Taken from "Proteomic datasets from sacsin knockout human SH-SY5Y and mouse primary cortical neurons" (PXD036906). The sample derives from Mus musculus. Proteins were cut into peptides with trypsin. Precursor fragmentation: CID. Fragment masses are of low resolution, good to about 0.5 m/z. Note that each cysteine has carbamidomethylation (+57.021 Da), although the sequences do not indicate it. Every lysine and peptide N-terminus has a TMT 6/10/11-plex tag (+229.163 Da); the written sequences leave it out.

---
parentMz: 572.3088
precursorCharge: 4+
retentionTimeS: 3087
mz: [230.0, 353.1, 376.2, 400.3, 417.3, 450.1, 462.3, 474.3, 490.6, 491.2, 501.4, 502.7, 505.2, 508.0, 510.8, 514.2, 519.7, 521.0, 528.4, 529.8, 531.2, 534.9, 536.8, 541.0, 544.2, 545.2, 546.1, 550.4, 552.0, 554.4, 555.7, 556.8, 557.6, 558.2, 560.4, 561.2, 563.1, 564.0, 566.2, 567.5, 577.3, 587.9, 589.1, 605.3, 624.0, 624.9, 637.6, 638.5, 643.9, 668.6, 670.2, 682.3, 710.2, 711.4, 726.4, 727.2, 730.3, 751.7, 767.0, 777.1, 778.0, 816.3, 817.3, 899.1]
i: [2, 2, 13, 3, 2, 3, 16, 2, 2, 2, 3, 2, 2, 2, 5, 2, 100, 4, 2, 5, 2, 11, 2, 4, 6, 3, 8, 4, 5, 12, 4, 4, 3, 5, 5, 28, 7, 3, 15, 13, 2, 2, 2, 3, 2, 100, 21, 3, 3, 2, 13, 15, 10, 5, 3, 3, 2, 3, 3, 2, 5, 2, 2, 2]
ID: RFTVTIGEDDREFDK, probability 0.99
Calculated monoisotopic mass: 2285.2058 Da; Error: +0.1 ppm; Intensity explained: 55%; Bonds covered: 6 of 14; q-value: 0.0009; Species: Mus musculus; Residues the ladder does not order: R1-I6, G7-E8, R11-F13
Assignments: 376.2 (y1), 462.3 (y5^2), 491.2 (y2), 519.7 (y6^2), 567.5 (b8^2), 577.3 (y7^2), 624.9 (b9^2), 637.6 (b14^3), 670.2 (y9^2), 682.3 (b10^2)